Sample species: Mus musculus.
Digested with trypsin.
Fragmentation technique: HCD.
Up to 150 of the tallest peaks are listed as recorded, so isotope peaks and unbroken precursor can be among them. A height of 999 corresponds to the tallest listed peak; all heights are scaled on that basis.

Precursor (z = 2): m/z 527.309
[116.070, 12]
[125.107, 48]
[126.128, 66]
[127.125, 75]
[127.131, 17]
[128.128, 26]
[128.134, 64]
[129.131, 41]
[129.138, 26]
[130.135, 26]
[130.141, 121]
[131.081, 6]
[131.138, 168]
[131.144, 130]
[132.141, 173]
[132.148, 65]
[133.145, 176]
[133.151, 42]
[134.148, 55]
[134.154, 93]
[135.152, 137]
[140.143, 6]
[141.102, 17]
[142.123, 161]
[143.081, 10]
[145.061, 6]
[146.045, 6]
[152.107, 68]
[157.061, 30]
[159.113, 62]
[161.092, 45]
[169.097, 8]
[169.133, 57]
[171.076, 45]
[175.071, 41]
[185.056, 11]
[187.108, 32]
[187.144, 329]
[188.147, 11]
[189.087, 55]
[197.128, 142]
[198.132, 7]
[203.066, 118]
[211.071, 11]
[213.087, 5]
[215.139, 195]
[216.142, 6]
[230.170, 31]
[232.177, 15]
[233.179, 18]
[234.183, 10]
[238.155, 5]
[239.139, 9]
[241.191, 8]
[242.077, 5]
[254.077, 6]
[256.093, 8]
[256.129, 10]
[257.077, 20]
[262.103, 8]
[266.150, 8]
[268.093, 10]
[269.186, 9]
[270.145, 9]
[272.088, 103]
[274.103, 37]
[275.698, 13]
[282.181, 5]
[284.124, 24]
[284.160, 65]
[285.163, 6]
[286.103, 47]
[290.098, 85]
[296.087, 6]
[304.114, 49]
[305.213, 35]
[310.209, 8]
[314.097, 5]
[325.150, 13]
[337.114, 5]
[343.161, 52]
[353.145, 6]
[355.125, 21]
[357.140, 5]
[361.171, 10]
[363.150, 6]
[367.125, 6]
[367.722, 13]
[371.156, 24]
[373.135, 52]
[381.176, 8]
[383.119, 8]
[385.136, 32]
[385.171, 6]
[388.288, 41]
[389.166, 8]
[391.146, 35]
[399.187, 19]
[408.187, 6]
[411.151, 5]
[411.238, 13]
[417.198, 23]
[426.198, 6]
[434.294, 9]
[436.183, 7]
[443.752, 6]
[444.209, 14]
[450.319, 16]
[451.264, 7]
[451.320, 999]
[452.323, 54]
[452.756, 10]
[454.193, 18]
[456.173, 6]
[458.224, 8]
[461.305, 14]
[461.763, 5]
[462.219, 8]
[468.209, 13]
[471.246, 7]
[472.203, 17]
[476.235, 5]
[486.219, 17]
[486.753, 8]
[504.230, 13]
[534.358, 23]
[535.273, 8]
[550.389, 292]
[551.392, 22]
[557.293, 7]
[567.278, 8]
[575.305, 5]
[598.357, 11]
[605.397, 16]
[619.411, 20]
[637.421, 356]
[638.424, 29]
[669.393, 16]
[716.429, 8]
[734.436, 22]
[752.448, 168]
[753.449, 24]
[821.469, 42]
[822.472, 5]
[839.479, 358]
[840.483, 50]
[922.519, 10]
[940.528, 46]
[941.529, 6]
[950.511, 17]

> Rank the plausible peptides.
1. LTSDSVK[TMTpro] 99%

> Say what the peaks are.
reporter: 126.128
reporter: 127.125
reporter: 127.131
reporter: 128.128
reporter: 128.134
reporter: 129.131
reporter: 129.138
reporter: 130.135
reporter: 130.141
reporter: 131.138
reporter: 131.144
reporter: 132.141
reporter: 132.148
reporter: 133.145
reporter: 133.151
reporter: 134.148
reporter: 134.154
reporter: 135.152
internal SV-CO: 159.113
internal TS-CO: 161.092
internal SV-H2O: 169.097
internal TS-H2O: 171.076
internal SD-CO: 175.071
internal SD-H2O: 185.056
internal SV: 187.108
a2: 187.144
a2 13C: 188.147
internal TS: 189.087
b2-H2O: 197.128
b2-H2O 13C: 198.132
internal SD: 203.066
b2: 215.139
b2 13C: 216.142
internal SDS-H2O: 272.088
b3-H2O: 284.160
b3-H2O 13C: 285.163
internal TSD-H2O: 286.103
internal SDS: 290.098
internal TSD: 304.114
whole tag: 305.213
y4-H2O++: 367.722
internal SDSV: 389.166
internal TSDS: 391.146
b4-H2O: 399.187
y5-H2O++: 411.238
b4: 417.198
y1-NH3: 434.294
y1: 451.320
y1 13C: 452.323
y6-H2O++: 461.763
a5: 476.235
b5-H2O: 486.219
b5: 504.230
y2: 550.389
y2 13C: 551.392
y3-H2O: 619.411
y3: 637.421
y3 13C: 638.424
y4-H2O: 734.436
y4: 752.448
y4 13C: 753.449
y5-H2O: 821.469
y5-H2O 13C: 822.472
y5: 839.479
y5 13C: 840.483
y6-H2O: 922.519
y6: 940.528
y6 13C: 941.529

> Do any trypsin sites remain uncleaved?
There are none.

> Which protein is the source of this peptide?
Pyruvate carboxylase, mitochondrial (Pc, Q05920), residues 291 to 297; the same sequence is also encoded elsewhere (other genes: 1).

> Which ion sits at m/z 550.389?
At m/z 550.389: y2, corresponding to the last 2 residues (VK), charge 1+.